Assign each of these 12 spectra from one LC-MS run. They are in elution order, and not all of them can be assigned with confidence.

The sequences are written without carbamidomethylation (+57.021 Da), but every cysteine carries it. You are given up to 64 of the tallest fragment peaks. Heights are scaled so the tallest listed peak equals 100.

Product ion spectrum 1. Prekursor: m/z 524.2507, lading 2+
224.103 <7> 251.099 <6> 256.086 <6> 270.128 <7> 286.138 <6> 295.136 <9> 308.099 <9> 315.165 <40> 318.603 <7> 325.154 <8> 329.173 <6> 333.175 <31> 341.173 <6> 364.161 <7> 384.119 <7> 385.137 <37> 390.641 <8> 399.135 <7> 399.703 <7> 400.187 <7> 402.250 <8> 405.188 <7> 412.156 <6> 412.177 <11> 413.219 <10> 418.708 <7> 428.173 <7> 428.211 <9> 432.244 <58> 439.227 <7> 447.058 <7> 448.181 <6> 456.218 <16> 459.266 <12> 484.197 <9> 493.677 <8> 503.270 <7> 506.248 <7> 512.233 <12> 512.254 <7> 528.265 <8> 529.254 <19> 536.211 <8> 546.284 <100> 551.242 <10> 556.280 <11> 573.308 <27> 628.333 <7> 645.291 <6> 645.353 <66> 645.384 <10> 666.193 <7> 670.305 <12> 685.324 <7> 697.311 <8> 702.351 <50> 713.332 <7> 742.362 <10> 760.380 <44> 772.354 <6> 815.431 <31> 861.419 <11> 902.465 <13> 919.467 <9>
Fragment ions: 333.175 (y3); 432.244 (y4); 546.284 (y5); 645.353 (y6); 760.380 (y7); 861.419 (y8); 315.165 (y3-H2O); 529.254 (y5-NH3); 628.333 (y6-NH3); 385.137 (b4-H2O); 484.197 (b5-H2O); 697.311 (b7-H2O); 286.138 (internal VEG); 428.211 (internal DVNV)
First choice: EGTDVNVEGK
Confidence: 0.99

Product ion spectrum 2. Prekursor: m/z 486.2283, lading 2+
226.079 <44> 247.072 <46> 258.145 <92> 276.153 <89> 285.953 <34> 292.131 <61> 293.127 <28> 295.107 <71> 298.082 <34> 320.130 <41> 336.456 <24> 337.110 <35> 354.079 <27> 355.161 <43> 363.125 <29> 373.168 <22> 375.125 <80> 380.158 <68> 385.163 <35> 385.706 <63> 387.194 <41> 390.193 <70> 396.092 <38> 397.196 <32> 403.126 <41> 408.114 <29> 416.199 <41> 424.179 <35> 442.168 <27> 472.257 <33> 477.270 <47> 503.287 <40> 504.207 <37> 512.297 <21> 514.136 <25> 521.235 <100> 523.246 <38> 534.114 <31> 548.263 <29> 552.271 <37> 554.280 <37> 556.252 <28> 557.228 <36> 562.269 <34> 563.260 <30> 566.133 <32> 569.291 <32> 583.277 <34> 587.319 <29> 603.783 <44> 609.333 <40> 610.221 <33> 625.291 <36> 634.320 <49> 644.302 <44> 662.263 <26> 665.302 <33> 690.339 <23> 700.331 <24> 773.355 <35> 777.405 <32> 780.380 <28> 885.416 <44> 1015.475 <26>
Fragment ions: 276.153 (y2); 390.193 (y3); 521.235 (y4); 634.320 (y5); 258.145 (y2-H2O); 373.168 (y3-NH3); 504.207 (y4-NH3); 320.130 (b3-H2O)
First choice: SSYLMNEK
Confidence: 0.75

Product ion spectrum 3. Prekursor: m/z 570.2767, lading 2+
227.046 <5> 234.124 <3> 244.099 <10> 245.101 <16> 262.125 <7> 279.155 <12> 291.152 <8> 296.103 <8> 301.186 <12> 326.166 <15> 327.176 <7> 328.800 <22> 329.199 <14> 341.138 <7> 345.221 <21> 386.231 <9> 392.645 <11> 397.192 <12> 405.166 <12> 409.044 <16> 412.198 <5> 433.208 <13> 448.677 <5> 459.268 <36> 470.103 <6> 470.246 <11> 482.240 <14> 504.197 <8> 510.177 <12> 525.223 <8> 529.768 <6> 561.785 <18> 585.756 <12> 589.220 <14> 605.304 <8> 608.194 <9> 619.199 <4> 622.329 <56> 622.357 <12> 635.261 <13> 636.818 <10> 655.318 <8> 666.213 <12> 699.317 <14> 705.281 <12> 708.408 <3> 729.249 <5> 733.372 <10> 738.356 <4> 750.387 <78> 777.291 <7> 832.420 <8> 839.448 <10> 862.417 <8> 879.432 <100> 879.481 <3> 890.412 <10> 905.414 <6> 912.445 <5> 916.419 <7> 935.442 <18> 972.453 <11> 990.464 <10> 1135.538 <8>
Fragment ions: 345.221 (y3); 459.268 (y5); 622.329 (y6); 750.387 (y7); 879.432 (y8); 605.304 (y6-NH3); 733.372 (y7-NH3); 862.417 (y8-NH3)
First choice: LM(ox)EQYGGGIR
Confidence: 0.90

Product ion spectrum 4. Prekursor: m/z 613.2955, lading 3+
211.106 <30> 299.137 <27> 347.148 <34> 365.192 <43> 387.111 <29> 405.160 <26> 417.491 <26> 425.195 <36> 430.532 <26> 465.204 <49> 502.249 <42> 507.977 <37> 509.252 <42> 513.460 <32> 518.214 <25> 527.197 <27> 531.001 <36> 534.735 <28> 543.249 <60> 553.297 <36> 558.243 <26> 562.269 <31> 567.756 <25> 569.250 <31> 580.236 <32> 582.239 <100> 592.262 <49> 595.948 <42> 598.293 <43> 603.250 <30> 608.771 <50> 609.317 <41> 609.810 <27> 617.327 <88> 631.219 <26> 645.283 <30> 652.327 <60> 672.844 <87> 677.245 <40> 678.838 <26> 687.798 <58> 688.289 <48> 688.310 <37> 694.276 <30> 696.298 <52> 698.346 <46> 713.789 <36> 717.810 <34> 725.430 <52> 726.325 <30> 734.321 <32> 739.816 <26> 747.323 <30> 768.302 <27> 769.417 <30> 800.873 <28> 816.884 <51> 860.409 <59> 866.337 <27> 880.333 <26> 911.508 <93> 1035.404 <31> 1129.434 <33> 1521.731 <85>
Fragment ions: 725.430 (y6); 911.508 (y7); 553.297 (y9^2); 617.327 (y10^2); 1521.731 (y12); 672.844 (y11-NH3^2); 816.884 (y13-NH3^2); 860.409 (y14-NH3^2); 299.137 (b3-H2O); 365.192 (internal HLN); 425.195 (internal HWT)
First choice: TSQCQQGHWTHLNLK
Confidence: 0.85

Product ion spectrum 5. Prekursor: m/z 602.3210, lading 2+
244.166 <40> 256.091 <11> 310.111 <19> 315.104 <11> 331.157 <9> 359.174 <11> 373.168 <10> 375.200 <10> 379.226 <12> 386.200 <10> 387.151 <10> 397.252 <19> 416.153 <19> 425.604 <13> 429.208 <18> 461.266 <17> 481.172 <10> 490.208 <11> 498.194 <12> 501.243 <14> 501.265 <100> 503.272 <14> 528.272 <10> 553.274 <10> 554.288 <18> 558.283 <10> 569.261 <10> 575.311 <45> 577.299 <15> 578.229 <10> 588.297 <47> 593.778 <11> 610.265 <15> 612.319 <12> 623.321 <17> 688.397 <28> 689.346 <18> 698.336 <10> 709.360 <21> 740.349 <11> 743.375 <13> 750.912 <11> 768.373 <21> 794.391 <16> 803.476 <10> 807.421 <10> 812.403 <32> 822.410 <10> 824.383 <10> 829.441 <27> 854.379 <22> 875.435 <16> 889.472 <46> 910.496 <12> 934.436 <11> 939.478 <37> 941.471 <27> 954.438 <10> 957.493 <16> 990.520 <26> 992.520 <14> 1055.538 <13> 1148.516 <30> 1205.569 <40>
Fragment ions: 501.265 (y4); 588.297 (y5); 829.441 (y7); 957.493 (y8); 375.200 (b3); 386.200 (y3-H2O); 812.403 (y7-NH3); 939.478 (y8-H2O)
First choice: FVQQLSPEQK
Confidence: 0.70

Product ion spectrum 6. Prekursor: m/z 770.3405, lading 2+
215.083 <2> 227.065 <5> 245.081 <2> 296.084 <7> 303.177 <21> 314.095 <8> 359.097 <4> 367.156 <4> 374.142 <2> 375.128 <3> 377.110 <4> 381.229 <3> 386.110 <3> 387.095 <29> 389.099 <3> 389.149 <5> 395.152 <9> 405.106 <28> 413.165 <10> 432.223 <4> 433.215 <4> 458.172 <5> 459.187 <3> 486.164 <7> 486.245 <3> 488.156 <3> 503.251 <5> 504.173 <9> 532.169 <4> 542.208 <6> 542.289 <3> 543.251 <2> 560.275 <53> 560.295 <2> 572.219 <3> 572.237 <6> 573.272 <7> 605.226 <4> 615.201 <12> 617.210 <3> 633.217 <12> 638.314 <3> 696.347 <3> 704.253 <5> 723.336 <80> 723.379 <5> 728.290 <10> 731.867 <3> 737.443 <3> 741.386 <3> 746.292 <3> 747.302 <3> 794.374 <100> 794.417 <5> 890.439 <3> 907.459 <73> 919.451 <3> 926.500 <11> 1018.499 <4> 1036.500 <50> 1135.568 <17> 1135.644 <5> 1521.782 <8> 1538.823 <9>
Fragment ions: none made
First choice: no reliable match
Several fragments fit a peptide of similar m/z: ENCVELAYGAEQR, 2+, precursor 769.85. Ions: 303.177 (y2); 432.223 (y3); 560.275 (y5); 794.374 (y7); 907.459 (y8); 1036.500 (y9); 1135.568 (y10)

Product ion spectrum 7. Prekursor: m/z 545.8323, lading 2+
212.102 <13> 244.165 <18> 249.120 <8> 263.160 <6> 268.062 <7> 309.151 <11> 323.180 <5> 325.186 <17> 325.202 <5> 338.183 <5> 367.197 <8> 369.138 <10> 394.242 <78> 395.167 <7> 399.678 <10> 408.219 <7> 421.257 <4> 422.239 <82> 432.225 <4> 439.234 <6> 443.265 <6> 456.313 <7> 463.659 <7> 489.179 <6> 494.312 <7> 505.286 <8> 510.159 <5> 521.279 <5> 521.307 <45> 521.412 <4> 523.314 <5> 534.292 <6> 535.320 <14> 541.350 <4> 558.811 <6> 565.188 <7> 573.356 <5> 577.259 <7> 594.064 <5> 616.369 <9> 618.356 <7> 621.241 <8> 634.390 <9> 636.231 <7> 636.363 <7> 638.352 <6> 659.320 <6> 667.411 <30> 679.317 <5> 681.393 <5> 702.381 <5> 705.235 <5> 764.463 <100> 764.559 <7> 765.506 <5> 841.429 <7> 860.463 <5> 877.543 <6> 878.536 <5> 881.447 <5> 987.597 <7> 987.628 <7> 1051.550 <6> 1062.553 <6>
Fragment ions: 244.165 (y2); 456.313 (y4); 667.411 (y6); 764.463 (y7); 877.543 (y8); 521.307 (b5); 325.186 (internal PNI); 422.239 (internal IPPN); 618.356 (internal PPNIVP)
First choice: NVIPPNIVPK
Confidence: 0.90

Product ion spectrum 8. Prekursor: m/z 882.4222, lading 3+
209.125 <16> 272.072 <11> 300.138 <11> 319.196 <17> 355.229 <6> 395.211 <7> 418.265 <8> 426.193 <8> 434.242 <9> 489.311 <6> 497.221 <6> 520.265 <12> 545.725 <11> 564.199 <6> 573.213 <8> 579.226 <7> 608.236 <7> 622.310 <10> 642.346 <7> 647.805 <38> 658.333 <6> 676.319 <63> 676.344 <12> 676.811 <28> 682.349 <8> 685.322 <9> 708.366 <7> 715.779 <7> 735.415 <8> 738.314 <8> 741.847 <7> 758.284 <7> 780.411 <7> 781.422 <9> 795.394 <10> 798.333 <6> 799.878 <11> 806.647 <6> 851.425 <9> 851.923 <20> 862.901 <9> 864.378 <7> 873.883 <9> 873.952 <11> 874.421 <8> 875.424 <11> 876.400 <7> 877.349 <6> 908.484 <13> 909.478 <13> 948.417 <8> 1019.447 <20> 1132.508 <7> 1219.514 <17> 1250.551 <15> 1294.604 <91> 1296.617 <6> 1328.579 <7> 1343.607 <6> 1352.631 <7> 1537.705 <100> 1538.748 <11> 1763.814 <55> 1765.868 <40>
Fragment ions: none made
First choice: unknown

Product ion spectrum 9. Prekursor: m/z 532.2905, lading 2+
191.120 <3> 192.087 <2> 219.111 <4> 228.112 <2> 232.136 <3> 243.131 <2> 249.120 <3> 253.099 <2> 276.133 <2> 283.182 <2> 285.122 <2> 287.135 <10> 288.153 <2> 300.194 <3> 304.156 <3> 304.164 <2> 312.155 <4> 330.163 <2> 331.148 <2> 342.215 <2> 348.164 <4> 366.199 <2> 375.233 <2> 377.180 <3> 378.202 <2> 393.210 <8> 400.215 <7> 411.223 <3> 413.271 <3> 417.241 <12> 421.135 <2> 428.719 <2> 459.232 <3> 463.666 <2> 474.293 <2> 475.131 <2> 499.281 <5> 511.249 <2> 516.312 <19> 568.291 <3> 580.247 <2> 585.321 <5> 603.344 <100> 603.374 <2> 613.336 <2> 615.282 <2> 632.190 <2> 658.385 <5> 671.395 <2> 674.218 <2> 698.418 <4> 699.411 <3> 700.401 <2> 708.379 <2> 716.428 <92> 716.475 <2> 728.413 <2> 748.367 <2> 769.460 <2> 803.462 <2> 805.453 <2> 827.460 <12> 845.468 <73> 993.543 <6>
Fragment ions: 304.164 (y2); 417.241 (y3); 516.312 (y4); 603.344 (y5); 716.428 (y6); 845.468 (y7); 219.111 (b2); 287.135 (y2-NH3); 400.215 (y3-NH3); 499.281 (y4-NH3); 698.418 (y6-H2O); 699.411 (y6-NH3); 827.460 (y7-H2O); 191.120 (a2); 243.131 (internal EI); 312.155 (internal EIS-H2O); 330.163 (internal EIS); 413.271 (internal ISVL)
First choice: AFEISVLER
Confidence: 0.98

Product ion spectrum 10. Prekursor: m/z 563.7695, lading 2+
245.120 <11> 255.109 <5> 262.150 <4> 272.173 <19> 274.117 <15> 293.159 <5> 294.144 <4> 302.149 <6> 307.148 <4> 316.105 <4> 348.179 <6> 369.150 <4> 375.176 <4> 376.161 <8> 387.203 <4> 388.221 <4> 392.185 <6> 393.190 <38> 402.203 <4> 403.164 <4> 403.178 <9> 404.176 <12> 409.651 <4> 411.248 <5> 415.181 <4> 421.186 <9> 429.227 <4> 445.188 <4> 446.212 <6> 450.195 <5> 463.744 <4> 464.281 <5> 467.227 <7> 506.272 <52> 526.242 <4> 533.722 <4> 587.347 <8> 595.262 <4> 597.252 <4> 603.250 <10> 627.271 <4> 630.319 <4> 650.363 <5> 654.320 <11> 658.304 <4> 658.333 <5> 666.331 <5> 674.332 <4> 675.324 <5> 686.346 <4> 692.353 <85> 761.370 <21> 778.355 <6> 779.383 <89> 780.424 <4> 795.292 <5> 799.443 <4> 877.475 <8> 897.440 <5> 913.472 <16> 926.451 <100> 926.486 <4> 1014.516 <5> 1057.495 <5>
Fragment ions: 262.150 (y2); 393.190 (y3); 506.272 (y4); 692.353 (y5); 779.383 (y6); 926.451 (y7); 375.176 (y3-H2O); 376.161 (y3-NH3); 675.324 (y5-NH3); 761.370 (y6-H2O); 603.250 (b5-H2O); 274.117 (internal SW); 387.203 (internal SWI); 421.186 (internal FSW)
First choice: AEFSWIMSR
Confidence: 0.99

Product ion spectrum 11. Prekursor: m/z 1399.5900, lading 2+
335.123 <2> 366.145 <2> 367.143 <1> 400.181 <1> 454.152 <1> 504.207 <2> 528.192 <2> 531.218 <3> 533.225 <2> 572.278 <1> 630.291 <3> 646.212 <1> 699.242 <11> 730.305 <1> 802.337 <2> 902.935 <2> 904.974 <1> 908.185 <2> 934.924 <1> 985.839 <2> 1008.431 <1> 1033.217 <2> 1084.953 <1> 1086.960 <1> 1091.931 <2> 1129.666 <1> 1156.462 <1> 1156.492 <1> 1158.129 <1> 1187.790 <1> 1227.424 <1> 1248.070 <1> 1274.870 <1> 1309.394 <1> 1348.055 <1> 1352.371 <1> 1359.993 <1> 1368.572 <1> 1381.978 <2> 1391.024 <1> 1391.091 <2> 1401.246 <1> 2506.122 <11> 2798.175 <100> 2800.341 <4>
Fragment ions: 572.278 (y4); 802.337 (y6); 1156.462 (y9); 1084.953 (y19^2); 531.218 (b5); 630.291 (b6); 1391.091 (prec-NH3^2); 2798.175 (prec)
First choice: NDMAVVPDNSSMGLPNPCPDDYSFR
Confidence: 0.60

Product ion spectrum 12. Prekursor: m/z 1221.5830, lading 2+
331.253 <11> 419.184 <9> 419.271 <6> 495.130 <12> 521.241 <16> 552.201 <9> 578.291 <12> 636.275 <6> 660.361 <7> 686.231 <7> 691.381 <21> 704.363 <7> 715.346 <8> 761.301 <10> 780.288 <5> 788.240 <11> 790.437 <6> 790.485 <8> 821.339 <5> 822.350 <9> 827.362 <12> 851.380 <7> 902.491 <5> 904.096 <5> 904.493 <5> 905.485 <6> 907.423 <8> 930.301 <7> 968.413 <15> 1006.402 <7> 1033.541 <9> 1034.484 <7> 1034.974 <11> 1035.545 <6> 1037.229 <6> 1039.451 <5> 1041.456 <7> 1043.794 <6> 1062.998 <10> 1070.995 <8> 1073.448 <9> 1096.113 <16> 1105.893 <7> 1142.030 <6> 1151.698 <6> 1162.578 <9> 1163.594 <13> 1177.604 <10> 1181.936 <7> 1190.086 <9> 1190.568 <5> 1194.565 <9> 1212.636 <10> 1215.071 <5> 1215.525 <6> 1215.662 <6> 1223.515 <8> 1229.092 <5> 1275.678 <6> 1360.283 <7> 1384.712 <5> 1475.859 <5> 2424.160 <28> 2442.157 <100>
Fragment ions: 968.413 (y8); 1039.451 (y9); 1033.541 (b9); 1275.678 (b11)
First choice: VLLDYAAWTNKQASYQGGDWR
Confidence: 0.60
Runners-up: SAEERRGVEEFTM(ox)NAVLNMSR (confidence 0.10)

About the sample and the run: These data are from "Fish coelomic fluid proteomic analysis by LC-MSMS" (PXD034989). Protease used: trypsin. Note that the instrument was timsTOF Pro.